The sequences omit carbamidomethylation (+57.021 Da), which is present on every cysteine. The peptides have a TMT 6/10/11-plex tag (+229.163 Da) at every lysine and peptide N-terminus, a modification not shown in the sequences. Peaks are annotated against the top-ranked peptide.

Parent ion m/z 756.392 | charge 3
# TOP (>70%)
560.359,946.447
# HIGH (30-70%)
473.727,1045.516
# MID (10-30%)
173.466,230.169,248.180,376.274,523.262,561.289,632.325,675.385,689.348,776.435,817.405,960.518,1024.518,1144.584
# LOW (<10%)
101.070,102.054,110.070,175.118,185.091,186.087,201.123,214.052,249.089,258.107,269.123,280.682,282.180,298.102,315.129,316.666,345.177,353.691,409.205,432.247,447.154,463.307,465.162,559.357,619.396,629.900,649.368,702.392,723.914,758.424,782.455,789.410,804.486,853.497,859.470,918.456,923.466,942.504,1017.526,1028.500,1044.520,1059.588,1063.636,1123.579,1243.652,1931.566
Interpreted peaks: 560.36 -> y3 | 946.45 -> b7 | 1045.52 -> b8 | 1144.58 -> b9 | 817.41 -> b6 | 776.44 -> y5 | 632.33 -> b4 | 376.27 -> y1 | 675.39 -> y4 | 230.17 -> whole tag | 960.52 -> y7-CH4SO | 1024.52 -> y7 | 689.35 -> b5 | 561.29 -> b3 | 1243.65 -> b10 | 463.31 -> y2 | 859.47 -> y6-CH4SO | 249.09 -> TM(ox) internal | 923.47 -> y6 | 1059.59 -> y8-CH4SO | 186.09 -> GQ internal | 1123.58 -> y8 | 465.16 -> TM(ox)TD internal | 918.46 -> y15²⁺ | 102.05 -> immonium E | 1017.53 -> a8 | 432.25 -> b2 | 185.09 -> PS internal | 101.07 -> immonium Q | 315.13 -> GQE internal | 789.41 -> a6 | 280.68 -> y3²⁺ | 758.42 -> y5-H2O | 258.11 -> QE internal | 201.12 -> VT internal
Proposed sequence: AMEAGQEVVVTM(ox)TDPSK (prob. 99%)
Molecular formula: C90[13C]8H165N21[15N]2O33S2
Theoretical neutral mass: 2266.1591 Da
Share of listed intensity explained: 75%
Bonds covered: 15 of 16
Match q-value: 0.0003
From protein: Serine-type endopeptidase-like protein (CTHT_0039850, G0S8P3)
Position in protein: 459-475
Taxon: Chaetomium thermophilum
Order not fixed by the main ion series: A1-M2

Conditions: The sample comes from Thermochaetoides thermophila. Sample conditions: strain: CGMCC 3.17990; material: mycelium; medium: CCM medium; time: 3 days growth; temperature: 30, 50 and 55 °C mixed in one TMT set; fraction: 8. Digestion was done with trypsin. Run on Q Exactive Plus, fragmented with HCD.